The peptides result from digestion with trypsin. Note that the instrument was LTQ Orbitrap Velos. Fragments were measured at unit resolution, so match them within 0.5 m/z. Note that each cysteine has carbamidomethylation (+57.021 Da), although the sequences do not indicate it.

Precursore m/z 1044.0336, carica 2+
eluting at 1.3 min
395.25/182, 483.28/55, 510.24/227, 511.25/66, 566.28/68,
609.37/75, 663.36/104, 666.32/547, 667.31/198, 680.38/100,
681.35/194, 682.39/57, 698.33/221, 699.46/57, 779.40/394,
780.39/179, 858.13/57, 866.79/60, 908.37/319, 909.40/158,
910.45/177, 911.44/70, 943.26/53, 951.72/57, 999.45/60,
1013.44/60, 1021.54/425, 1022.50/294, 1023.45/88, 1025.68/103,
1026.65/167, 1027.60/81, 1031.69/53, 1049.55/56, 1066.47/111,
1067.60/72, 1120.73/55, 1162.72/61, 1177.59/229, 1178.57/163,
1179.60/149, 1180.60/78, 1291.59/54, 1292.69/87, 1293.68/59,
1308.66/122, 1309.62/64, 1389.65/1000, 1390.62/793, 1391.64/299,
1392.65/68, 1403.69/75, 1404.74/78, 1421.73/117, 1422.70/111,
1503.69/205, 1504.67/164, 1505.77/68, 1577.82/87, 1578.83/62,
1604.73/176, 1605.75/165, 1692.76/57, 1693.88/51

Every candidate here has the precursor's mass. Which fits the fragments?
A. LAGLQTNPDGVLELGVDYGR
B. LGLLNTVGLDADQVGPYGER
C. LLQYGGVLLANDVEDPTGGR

A
Tally of matched b and y ions: 24 for A, 2 for B and 1 for C.

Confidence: high
Assignments:
y3 395.25
b5 483.28
y4 510.24
y4 isotope 511.25
b6-H2O 566.28
y5 609.37
y6 666.32
y6 isotope 667.31
b7-H2O 680.38
b7-NH3 681.35
b7-NH3 isotope 682.39
b7 698.33
b7 isotope 699.46
y7 779.40
y7 isotope 780.39
y8 908.37
y8 isotope 909.40
b9 910.45
b9 isotope 911.44
y9 1021.54
y9 isotope 1022.50
b11-NH3 1049.55
b11 1066.47
b11 isotope 1067.60
b12-NH3 1162.72
y11 1177.59
y11 isotope 1178.57
b13-NH3 1291.59
y12 1292.69
y12 isotope 1293.68
b13 1308.66
b13 isotope 1309.62
y13 1389.65
y13 isotope 1390.62
b14-H2O 1403.69
b14-NH3 1404.74
b14 1421.73
b14 isotope 1422.70
y14 1503.69
y14 isotope 1504.67
b16 1577.82
b16 isotope 1578.83
y15 1604.73
y15 isotope 1605.75
b17 1692.76
b17 isotope 1693.88